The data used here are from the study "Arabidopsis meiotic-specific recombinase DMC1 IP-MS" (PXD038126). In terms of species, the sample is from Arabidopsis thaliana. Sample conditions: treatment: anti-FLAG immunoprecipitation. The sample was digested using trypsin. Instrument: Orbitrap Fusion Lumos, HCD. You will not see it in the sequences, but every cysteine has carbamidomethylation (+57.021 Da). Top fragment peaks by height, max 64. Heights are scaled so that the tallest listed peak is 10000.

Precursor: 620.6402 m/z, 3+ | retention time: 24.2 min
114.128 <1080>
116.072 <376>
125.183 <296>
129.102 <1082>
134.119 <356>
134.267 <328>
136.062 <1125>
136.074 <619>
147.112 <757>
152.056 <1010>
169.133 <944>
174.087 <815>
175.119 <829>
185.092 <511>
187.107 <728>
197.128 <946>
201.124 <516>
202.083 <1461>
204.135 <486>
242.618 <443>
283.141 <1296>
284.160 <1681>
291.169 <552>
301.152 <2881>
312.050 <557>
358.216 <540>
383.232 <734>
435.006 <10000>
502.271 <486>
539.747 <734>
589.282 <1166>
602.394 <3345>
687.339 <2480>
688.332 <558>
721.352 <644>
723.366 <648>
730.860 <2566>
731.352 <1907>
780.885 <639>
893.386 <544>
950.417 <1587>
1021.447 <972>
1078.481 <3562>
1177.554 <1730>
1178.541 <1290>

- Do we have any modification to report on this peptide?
  None.

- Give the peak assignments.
  175.119: y1 +R
721.352: y6
893.386: y8 +GD
950.417: y9 +G
1021.447: y10 +A
1078.481: y11 +G
539.747: y11²⁺
1177.554: y12 +V
589.282: y12²⁺
687.339: y14²⁺ +PV
730.860: y15²⁺ +S
202.083: b2 +NS
301.152: b3 +V
283.141: b3-H2O
174.087: a2
169.133: internal PV-CO
185.092: internal SP
187.107: internal SV
197.128: internal PV
284.160: internal VSP
383.232: internal VVSP

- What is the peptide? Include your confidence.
  NSVVSPVVGAGGDSSKEDR
Certainty: secure, 99%